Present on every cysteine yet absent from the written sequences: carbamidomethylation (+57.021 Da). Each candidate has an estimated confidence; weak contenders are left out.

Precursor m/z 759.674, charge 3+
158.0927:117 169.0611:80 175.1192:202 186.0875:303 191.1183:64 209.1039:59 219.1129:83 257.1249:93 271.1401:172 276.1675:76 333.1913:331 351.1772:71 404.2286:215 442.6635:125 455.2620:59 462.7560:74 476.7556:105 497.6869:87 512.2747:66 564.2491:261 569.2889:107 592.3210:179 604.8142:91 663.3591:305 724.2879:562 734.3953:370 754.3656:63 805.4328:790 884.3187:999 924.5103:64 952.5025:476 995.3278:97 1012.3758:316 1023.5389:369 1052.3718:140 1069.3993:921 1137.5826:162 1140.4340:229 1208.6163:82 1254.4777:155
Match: AAQIAHAAAFANAGQCCCAGTR
Confidence in the match: confident, 99%
PTMs: only the fixed ones | Formula: C91H145N33O30S3 | Explained intensity: 94% | Cleavages seen: 17 of 21 | From protein: Mitochondrial aldehyde dehydrogenase (692889, Q2F5Y9) | Protein's organism: Bombyx mori | Residues the ladder does not order: A1-Q3, I4-A5
Identified fragments: 158.0927 y1-NH3, 175.1192 y1, 186.0875 int(AN), 191.1183 int(AF-CO), 209.1039 int(AH), 219.1129 int(AF), 257.1249 int(ANA), 271.1401 b3, 276.1675 y2, 333.1913 y3, 351.1772 int(AHAA), 404.2286 y4, 442.6635 y7²⁺, 455.2620 b5, 476.7556 b10²⁺, 497.6869 y8-H2O²⁺, 512.2747 b11²⁺, 569.2889 b12²⁺, 592.3210 b6, 604.8142 b13²⁺, 663.3591 b7, 724.2879 y6, 734.3953 b8, 805.4328 b9, 884.3187 y7, 924.5103 a10, 952.5025 b10, 1012.3758 y8, 1023.5389 b11, 1052.3718 y9-NH3, 1069.3993 y9, 1137.5826 b12, 1140.4340 y10, 1208.6163 b13, 1254.4777 y11

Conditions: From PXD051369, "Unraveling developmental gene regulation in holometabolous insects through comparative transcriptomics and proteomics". Organism: Bombyx mori. For digestion, trypsin was used. The peptide ions were fragmented by HCD; the mass spectrometer was Orbitrap Exploris 480.